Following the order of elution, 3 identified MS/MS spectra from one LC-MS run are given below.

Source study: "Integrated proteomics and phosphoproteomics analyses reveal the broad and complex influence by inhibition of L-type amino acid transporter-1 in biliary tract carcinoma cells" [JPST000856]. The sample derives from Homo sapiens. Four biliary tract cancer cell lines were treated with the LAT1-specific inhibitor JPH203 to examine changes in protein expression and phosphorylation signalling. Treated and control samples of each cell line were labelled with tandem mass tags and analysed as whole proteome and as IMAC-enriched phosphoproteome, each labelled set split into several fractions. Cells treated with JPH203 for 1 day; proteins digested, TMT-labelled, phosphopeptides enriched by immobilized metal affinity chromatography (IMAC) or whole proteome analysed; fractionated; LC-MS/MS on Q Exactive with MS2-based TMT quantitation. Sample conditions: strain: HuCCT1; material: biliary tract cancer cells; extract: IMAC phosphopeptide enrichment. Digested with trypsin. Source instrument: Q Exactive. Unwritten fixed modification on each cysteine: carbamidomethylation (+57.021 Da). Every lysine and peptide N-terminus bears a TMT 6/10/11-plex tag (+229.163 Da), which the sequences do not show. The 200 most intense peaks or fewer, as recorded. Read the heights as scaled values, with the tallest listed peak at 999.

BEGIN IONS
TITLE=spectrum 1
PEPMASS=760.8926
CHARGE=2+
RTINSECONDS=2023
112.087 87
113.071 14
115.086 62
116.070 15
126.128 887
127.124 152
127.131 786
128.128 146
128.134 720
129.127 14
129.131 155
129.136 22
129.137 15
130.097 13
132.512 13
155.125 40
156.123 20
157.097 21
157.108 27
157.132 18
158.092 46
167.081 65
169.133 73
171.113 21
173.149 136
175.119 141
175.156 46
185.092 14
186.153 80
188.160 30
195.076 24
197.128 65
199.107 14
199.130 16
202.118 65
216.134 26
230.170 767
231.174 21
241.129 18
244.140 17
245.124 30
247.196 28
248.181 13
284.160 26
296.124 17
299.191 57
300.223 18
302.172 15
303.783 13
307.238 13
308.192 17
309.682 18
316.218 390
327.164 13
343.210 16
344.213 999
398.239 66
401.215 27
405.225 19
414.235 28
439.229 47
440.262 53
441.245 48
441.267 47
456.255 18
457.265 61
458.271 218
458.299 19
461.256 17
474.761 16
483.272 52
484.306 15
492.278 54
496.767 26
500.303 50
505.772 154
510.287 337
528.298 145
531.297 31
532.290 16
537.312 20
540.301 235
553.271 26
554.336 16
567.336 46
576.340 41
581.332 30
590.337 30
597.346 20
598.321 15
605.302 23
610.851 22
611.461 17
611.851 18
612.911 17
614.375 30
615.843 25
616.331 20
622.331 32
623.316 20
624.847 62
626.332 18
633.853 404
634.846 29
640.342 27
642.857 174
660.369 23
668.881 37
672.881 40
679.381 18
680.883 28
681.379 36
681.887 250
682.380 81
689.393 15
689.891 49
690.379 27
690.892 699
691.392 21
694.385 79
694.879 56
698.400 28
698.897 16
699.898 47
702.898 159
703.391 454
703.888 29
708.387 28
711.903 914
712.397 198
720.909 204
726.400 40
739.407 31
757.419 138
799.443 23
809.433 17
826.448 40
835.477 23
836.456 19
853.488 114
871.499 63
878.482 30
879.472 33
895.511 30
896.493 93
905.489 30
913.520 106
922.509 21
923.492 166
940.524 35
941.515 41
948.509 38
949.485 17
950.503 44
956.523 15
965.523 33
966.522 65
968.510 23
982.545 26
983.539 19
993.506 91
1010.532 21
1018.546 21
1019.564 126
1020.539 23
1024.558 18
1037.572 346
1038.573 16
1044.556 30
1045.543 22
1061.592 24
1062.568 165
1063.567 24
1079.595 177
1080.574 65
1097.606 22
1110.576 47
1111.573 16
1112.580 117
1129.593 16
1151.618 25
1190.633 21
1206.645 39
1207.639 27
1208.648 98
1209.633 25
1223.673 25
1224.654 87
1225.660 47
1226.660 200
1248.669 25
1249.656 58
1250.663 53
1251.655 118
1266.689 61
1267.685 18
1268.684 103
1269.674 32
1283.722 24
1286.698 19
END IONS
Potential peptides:
- NPS[Phospho]PTTRPVSR (near certain, 98%)
Theoretical neutral mass: 1519.7711 Da; Precursor error: -0.3 ppm; Neutral mass: 1519.771 Da
Peak assignments: 175.119 y1 | 458.271 y4 | 614.375 y5 | 913.520 y8 | 457.265 y8(2+) | 344.213 b1 | 157.108 y1-H2O | 158.092 y1-NH3 | 244.140 y2-H2O | 245.124 y2-NH3 | 343.210 y3-H2O | 440.262 y4-H2O | 441.245 y4-NH3 | 597.346 y5-NH3 | 698.400 y6-NH3 | 799.443 y7-NH3 | 895.511 y8-H2O | 896.493 y8-NH3 | 982.545 y9-H3PO4 | 1079.595 y10-H3PO4 | 540.301 y10-H3PO4(2+) | 510.287 b3-H3PO4 | 708.387 b5-H3PO4 | 809.433 b6-H3PO4 | 483.272 b7-H3PO4(2+) | 581.332 b9-H3PO4(2+) | 624.847 b10-H3PO4(2+) | 316.218 a1 | 711.903 prec-H3PO4(2+) | 284.160 int(PVS) | 456.255 int(PTTR) | 112.087 R-NH3 immonium | 230.170 whole tag | 126.128 tag reporter | 127.124 tag reporter | 127.131 tag reporter | 128.128 tag reporter | 128.134 tag reporter | 129.127 tag reporter | 129.131 tag reporter | 129.136 tag reporter | 129.137 tag reporter | 231.174 whole tag isotope

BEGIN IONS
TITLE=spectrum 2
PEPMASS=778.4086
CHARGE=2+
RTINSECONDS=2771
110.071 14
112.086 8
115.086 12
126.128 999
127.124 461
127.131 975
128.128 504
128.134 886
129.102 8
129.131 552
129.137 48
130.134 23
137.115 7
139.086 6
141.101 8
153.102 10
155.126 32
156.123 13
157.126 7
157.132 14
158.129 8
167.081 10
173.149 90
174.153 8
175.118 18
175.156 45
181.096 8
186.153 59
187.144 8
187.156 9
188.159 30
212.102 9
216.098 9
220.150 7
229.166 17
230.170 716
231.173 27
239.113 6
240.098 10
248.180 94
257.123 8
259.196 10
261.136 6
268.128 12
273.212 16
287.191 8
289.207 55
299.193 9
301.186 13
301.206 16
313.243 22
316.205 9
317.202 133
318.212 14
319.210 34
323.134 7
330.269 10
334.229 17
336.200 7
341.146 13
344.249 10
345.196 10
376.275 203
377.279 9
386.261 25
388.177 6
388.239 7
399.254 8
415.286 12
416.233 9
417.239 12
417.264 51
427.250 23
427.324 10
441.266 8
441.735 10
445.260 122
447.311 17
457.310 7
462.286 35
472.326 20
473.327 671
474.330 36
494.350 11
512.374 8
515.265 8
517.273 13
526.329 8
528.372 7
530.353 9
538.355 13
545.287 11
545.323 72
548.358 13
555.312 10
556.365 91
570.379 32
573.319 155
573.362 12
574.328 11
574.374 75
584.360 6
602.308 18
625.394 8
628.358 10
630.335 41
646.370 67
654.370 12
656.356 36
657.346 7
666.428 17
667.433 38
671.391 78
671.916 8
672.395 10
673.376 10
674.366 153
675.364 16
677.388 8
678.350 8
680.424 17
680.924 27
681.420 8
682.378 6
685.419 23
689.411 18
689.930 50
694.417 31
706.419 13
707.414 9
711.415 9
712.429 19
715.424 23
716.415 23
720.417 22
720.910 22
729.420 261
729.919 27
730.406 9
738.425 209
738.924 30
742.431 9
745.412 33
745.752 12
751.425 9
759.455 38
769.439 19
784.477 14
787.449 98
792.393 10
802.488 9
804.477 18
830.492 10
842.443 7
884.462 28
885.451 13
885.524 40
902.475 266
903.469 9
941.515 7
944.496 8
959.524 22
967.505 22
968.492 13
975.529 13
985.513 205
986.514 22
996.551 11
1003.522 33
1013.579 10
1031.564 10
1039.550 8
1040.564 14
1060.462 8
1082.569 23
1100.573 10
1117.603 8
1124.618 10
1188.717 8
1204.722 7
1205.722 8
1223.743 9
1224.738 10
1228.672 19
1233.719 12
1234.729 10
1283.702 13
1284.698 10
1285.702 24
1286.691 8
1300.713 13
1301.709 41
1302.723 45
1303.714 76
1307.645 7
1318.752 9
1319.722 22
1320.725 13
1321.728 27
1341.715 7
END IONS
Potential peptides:
- SQQTLDT[Phospho]PK (near certain, 99%)
Theoretical neutral mass: 1554.8060 Da; Precursor error: -2.2 ppm; Neutral mass: 1554.803 Da
Peak assignments: 376.275 y1 | 473.327 y2 | 317.202 b1 | 445.260 b2 | 573.319 b3 | 674.366 b4 | 787.449 b5 | 902.475 b6 | 556.365 y3-H3PO4 | 671.391 y4-H3PO4 | 336.200 y4-H3PO4(2+) | 784.477 y5-H3PO4 | 885.524 y6-H3PO4 | 1013.579 y7-H3PO4 | 427.250 b2-H2O | 555.312 b3-H2O | 656.356 b4-H2O | 769.439 b5-H2O | 884.462 b6-H2O | 885.451 b6-NH3 | 985.513 b7-H3PO4 | 1082.569 b8-H3PO4 | 289.207 a1 | 417.264 a2 | 545.323 a3 | 646.370 a4 | 759.455 a5 | 729.420 prec-H3PO4(2+) | 257.123 int(QQ) | 230.170 whole tag | 126.128 tag reporter | 127.124 tag reporter | 127.131 tag reporter | 128.128 tag reporter | 128.134 tag reporter | 129.131 tag reporter | 129.137 tag reporter | 130.134 tag reporter | 231.173 whole tag isotope | 377.279 y1 isotope | 474.330 y2 isotope | 574.328 b3 isotope | 672.395 y4-H3PO4 isotope | 675.364 b4 isotope | 729.919 prec-H3PO4(2+) isotope | 986.514 b7-H3PO4 isotope

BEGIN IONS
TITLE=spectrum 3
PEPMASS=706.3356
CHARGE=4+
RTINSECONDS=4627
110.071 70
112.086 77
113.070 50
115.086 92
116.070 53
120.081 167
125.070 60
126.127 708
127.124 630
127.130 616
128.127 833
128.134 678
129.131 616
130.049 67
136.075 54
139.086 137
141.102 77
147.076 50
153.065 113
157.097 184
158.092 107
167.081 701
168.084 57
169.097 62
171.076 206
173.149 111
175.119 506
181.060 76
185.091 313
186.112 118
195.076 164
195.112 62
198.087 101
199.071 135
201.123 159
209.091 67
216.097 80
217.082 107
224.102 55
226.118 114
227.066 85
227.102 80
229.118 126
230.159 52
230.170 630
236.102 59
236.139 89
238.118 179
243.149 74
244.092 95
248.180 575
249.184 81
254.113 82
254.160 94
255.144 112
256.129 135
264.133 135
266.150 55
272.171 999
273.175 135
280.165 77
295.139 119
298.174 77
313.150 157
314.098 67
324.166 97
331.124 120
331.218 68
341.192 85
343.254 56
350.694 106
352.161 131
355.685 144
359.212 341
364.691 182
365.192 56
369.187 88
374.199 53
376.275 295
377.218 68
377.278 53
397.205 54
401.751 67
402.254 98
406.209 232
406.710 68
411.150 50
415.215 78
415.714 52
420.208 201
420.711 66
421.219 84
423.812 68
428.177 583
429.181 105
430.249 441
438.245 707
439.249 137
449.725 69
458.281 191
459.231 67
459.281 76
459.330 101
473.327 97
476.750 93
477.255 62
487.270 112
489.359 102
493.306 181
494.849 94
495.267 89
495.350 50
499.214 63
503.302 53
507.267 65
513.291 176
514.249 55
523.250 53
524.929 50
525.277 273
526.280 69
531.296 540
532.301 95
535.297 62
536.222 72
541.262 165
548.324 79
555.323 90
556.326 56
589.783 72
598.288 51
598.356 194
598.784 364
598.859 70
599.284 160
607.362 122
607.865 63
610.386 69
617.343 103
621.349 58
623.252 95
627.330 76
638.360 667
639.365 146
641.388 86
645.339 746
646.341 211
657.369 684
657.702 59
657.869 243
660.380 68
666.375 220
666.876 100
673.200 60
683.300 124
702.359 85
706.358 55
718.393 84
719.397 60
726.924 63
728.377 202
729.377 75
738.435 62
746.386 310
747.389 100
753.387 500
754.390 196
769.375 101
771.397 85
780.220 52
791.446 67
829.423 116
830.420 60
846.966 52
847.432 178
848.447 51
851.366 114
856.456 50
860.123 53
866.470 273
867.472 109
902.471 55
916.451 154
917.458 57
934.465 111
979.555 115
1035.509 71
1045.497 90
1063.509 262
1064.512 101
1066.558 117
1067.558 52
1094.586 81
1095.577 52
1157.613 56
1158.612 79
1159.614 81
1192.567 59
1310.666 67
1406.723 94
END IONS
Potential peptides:
- EATNTTSEPSAPSQDLLDLSPS[Phospho]PR (near certain, 98%)
Theoretical neutral mass: 2821.3222 Da; Precursor error: -3.1 ppm; Neutral mass: 2821.313 Da
Peak assignments: 175.119 y1 | 272.171 y2 | 536.222 y4 | 623.252 y5 | 851.366 y7 | 1192.567 y10 | 359.212 b1 | 430.249 b2 | 531.296 b3 | 645.339 b4 | 746.386 b5 | 847.432 b6 | 934.465 b7 | 1063.509 b8 | 158.092 y1-NH3 | 254.160 y2-H2O | 255.144 y2-NH3 | 341.192 y3-H3PO4 | 438.245 y4-H3PO4 | 525.277 y5-H3PO4 | 638.360 y6-H3PO4 | 753.387 y7-H3PO4 | 866.470 y8-H3PO4 | 979.555 y9-H3PO4 | 1094.586 y10-H3PO4 | 1406.723 y13-H3PO4 | 513.291 b3-H2O | 627.330 b4-H2O | 728.377 b5-H2O | 829.423 b6-H2O | 916.451 b7-H2O | 1045.497 b8-H2O | 331.218 a1 | 402.254 a2 | 503.302 a3 | 617.343 a4 | 718.393 a5 | 1035.509 a8 | 141.102 int(AP-CO) | 157.097 int(PS-CO) | 167.081 int(PS-H2O) | 169.097 int(AP) | 185.091 int(PS) | 198.087 int(TN-H2O) | 199.071 int(SE-H2O) | 201.123 int(LS) | 209.091 int(EP-H2O) | 216.097 int(TN) | 217.082 int(SE) | 227.102 int(EP) | 229.118 int(DL) | 238.118 int(PSA-H2O) | 244.092 int(QD) | 256.129 int(PSA) | 280.165 int(LSP-H2O) | 295.139 int(PSQ-H2O) | 298.174 int(LSP) | 313.150 int(PSQ) | 331.124 int(SQD) | 428.177 int(PSQD) | 541.262 int(PSQDL) | 112.086 R-NH3 immonium | 230.170 whole tag | 126.127 tag reporter | 127.124 tag reporter | 127.130 tag reporter | 128.127 tag reporter | 128.134 tag reporter | 129.131 tag reporter | 168.084 int(PS-H2O) isotope | 273.175 y2 isotope | 429.181 int(PSQD) isotope | 439.249 y4-H3PO4 isotope | 526.280 y5-H3PO4 isotope | 532.301 b3 isotope | 639.365 y6-H3PO4 isotope | 646.341 b4 isotope | 719.397 a5 isotope | 729.377 b5-H2O isotope | 747.389 b5 isotope | 754.390 y7-H3PO4 isotope | 830.420 b6-H2O isotope | 867.472 y8-H3PO4 isotope | 917.458 b7-H2O isotope | 1064.512 b8 isotope